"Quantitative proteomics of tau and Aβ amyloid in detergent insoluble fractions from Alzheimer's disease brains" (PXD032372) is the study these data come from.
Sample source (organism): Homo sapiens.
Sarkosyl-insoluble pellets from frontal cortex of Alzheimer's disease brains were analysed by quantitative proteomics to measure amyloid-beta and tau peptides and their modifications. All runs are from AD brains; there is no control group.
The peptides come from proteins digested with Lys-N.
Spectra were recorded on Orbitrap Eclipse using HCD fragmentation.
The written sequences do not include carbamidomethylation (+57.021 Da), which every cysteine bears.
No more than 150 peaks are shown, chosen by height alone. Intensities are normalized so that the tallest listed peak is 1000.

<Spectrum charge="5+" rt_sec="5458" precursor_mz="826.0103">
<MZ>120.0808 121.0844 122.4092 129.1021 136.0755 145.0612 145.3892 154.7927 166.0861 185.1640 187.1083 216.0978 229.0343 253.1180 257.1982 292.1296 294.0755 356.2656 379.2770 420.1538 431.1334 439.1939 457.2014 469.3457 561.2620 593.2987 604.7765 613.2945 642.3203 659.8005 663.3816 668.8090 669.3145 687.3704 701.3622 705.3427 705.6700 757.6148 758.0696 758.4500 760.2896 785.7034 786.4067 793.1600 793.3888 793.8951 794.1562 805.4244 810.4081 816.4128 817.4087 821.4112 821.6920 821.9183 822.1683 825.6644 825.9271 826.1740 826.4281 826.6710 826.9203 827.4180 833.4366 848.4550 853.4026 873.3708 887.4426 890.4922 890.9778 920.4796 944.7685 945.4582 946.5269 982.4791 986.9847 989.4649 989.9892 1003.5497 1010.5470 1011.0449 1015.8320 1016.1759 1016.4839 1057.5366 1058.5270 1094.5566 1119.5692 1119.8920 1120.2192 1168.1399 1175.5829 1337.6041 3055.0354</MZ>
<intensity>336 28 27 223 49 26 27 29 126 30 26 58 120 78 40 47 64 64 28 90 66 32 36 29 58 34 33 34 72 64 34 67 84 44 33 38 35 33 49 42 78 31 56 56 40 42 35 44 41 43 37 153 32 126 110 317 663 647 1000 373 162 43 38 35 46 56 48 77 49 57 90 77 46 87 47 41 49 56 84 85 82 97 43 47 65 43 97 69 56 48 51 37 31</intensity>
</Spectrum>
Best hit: KKTDDVEAM(+15.99)SSQPALALDERKLGDVSPTQIDVSQFGSF
Assignment confidence: 90%
Monoisotopic mass: 4125.0212 Da
Mass error: -1.5 ppm
Bond coverage: 10 of 37
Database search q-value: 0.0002
Observed mass: 4125.015 Da
Order taken from the database: T3-V6, M9-S10, P13-Q34, F35-G36
Interpreted peaks: 120.0808 is immonium F | 121.0844 is immonium F M+1 | 129.1021 is b2^2 | 166.0861 is y1 | 253.1180 is y2 | 257.1982 is b2 | 292.1296 is y3-H2O | 439.1939 is y4-H2O | 457.2014 is y4 | 561.2620 is b10^2 | 604.7765 is b11^2 | 659.8005 is b12-H2O^2 | 668.8090 is b12^2 | 669.3145 is b12^2 M+1 | 687.3704 is b6 | 816.4128 is b7 | 817.4087 is b7 M+1 | 887.4426 is b8 | 1016.4839 is b9-H2O